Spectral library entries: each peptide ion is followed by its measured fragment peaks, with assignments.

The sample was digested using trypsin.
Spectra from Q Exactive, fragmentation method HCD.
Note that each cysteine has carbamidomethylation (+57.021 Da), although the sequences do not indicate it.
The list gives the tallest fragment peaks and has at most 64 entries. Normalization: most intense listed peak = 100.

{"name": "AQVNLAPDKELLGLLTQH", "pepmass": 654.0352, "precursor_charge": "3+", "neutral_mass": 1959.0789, "peakList": {"136.076": 12,"143.118": 6,"156.077": [38, "y1"],"166.049": 7,"173.128": 67,"175.119": 14,"183.076": [25, "b2-NH3"],"183.149": 11,"197.128": [6, "internal LT-H2O"],"200.103": [67, "b2"],"200.139": [18, "internal QV-CO"],"201.123": 31,"211.144": 6,"213.086": [6, "internal PD"],"214.119": [11, "internal VN"],"215.139": [7, "internal LT"],"228.134": [19, "internal QV"],"229.117": 6,"254.150": 6,"267.109": [10, "y2-NH3"],"268.166": 6,"284.135": [9, "y2"],"299.171": [19, "b3"],"315.166": 34,"327.202": [12, "internal VNL"],"341.182": [9, "internal PDK"],"385.182": [23, "y3"],"470.222": [6, "internal PDKE"],"488.320": 18,"498.263": [22, "y4"],"509.271": [6, "b5-NH3"],"526.298": [11, "b5"],"576.334": 7,"580.307": [6, "b6-NH3"],"583.307": [11, "internal PDKEL"],"597.337": [8, "b6"],"601.402": 30,"611.351": [10, "y5"],"661.372": 7,"668.373": [50, "y6"],"682.381": [29, "y12++"],"696.394": [14, "internal PDKELL"],"700.474": 9,"717.901": [29, "y13++"],"753.413": 6,"757.423": 7,"766.427": 100,"773.417": 6,"774.448": [7, "y14++"],"781.457": [22, "y7"],"789.431": 6,"801.520": 6,"822.969": 16,"831.466": [18, "y15++"],"866.502": 7,"871.472": 8,"879.990": 77,"894.556": 7,"965.554": 17,"1023.582": [6, "y9"],"1066.553": [9, "b10"],"1114.638": 6,"1179.630": [10, "b11"],"1363.756": [14, "y12"]}}
How sure: 0.99